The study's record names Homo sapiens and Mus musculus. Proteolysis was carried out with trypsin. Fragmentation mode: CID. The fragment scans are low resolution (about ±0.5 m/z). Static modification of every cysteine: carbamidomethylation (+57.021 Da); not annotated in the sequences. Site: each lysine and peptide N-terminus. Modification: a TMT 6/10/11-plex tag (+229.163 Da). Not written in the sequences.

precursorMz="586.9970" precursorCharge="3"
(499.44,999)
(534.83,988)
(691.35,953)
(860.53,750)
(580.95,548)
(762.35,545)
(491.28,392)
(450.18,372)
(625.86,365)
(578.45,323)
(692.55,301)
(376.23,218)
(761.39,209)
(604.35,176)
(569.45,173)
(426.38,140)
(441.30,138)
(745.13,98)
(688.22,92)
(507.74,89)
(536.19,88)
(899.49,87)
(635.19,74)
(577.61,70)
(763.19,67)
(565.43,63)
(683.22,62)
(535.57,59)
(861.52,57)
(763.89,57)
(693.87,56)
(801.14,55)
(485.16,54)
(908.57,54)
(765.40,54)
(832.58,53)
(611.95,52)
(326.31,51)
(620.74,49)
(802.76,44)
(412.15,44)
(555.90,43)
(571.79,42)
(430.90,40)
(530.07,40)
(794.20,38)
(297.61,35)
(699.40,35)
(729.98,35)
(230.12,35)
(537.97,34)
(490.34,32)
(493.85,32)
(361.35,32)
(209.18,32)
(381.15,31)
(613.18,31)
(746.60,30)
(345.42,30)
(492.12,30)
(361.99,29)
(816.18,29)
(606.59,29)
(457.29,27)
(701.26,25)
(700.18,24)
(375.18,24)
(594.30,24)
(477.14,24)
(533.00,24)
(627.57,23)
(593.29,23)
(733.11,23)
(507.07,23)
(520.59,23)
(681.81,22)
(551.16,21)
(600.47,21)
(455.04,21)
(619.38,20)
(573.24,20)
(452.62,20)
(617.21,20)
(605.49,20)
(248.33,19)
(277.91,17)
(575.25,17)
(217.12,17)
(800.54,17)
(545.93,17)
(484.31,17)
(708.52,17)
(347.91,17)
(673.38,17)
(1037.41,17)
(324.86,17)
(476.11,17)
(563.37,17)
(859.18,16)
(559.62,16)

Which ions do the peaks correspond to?
376.23 = y1 +K, 491.28 = y2 +D, 604.35 = y3 +L, 691.35 = y4 +S, 762.35 = y5 +A, 899.49 = y6 +H, 450.18 = y6++, 593.29 = b3 +DFT, 761.39 = b5 +PA, 860.53 = b6 +V, 499.44 = b7++ +H, 534.83 = b8++ +A, 578.45 = b9++ +S, 441.30 = y6-H2O++, 569.45 = b9-H2O++, 580.95 = precursor-H2O+++, 605.49 = y3 M+1, 763.19 = y5 M+1, 861.52 = b6 M+1

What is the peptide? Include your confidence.
DFTPAVHASLDK - 99%